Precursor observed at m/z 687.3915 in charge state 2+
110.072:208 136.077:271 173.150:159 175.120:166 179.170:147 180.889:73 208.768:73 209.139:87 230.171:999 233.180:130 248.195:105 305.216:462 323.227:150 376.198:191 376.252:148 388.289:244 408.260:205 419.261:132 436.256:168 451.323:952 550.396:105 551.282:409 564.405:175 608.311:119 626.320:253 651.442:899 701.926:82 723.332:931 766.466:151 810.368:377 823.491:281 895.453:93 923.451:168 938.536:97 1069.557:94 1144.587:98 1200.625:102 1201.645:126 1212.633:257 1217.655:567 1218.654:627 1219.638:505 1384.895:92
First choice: (tmtpro)-MDGDVTK(tmtpro) (confidence 90%)
Modified residues: a TMTpro tag on the N-terminus and a TMTpro tag on K7; Elemental formula: C46[13C]14H102N10[15N]4O19S; Monoisotopic mass: 1372.7517 Da; Error: +12.1 ppm; Intensity explained: 41%; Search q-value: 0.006; Protein: Leptin receptor (Lepr, P48356); Stretches of unproven order: V5-T6
Explained peaks:
451.32: y1
651.44: y3
766.47: y4
823.49: y5
436.26: b1
551.28: b2
608.31: b3
723.33: b4
923.45: b6
408.26: a1
895.45: a6
305.22: tag ion

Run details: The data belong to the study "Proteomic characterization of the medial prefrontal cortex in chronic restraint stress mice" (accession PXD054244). Species sampled: Mus musculus. Experimental condition: material: medial prefrontal cortex. Cleavage enzyme: trypsin. Run on Orbitrap Fusion Lumos.